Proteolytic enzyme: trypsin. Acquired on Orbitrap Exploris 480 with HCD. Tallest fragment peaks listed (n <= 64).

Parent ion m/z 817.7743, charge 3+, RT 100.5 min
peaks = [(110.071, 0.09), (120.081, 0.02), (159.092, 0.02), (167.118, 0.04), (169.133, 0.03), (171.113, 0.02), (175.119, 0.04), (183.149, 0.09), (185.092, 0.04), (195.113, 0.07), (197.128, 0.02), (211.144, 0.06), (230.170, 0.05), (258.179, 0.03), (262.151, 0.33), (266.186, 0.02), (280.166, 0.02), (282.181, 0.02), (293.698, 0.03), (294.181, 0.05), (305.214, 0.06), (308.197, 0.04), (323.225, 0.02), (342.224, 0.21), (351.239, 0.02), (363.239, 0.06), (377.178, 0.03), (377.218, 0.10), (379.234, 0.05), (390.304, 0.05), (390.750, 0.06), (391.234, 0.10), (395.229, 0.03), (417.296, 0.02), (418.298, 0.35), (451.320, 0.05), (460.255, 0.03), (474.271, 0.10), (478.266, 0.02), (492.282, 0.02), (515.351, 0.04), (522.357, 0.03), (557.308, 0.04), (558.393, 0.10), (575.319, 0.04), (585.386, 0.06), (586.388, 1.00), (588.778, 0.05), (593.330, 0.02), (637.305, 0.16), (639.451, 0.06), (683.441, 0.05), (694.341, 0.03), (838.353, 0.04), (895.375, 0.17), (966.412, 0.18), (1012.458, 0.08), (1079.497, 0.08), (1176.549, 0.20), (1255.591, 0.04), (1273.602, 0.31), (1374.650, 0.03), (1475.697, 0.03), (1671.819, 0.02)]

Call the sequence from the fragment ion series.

A neutral mass of 2450.301 Da follows from the precursor at m/z 817.7743 with charge 3+.

y ions, from the C-terminus, starting at water plus a proton (19.018):
y1 175.119: +156.101 = R
y2 262.151: +87.032 = S
y3 377.178: +115.027 = D
y 838.353: +461.175 = a gap, left open
y 895.375: +57.022 = G
y 966.412: +71.037 = A
y 1079.497: +113.085 = L/I
y 1176.549: +97.052 = P
y 1273.602: +97.053 = P
y 1374.650: +101.048 = T
y 1475.697: +101.047 = T
y 1671.819: +196.122 = a gap that could be P + V
From the final y ion to the whole peptide (MH+): 779.49 = a gap, left open

b series | from N-terminus | start H+ (1.007):
b1 418.298: +417.291 = L/I with the terminal +304.21
b2 515.351: +97.053 = P
b3 586.388: +71.037 = A
b4 683.441: +97.053 = P

The complement of y 1671.819 lies 97.06 from b 683.441: P

These steps get as far as (tmtpro)-LPAPP<gap 196.122>TTPPLAG<gap 461.175>DSR, leaving the gaps open. Read L as L or I.

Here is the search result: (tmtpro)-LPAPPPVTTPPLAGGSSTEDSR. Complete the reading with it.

Gap 196.122 -> PV (196.121)
Gap 461.175 -> GSSTE (461.176)
Its calculated mass is 2450.298 Da, and the precursor gives 2450.301.

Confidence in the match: 99%
Labelled peaks: 167.118 (internal PP-28), 169.133 (internal PV-28), 175.119 (y(1)), 183.149 (internal PL-28), 195.113 (internal PP), 197.128 (internal PV), 211.144 (internal PL), 262.151 (y(2)), 282.181 (internal PLA), 294.181 (internal PPV), 305.214 (intact tag), 308.197 (internal PPL), 377.178 (y(3)), 379.234 (internal PPLA), 390.304 (a(1)), 391.234 (internal PPPV), 395.229 (internal PPVT), 418.298 (b(1)), 460.255 (internal PAPPP), 492.282 (internal PPPVT), 515.351 (b(2)), 558.393 (a(3)), 586.388 (b(3)), 588.778 (y(12)(2+)), 593.330 (internal PPPVTT), 637.305 (y(13)(2+)), 683.441 (b(4)), 838.353 (y(8)), 895.375 (y(9)), 966.412 (y(10)), 1079.497 (y(11)), 1176.549 (y(12)), 1255.591 (y(13)-18), 1273.602 (y(13)), 1374.650 (y(14)), 1475.697 (y(15)), 1671.819 (y(17))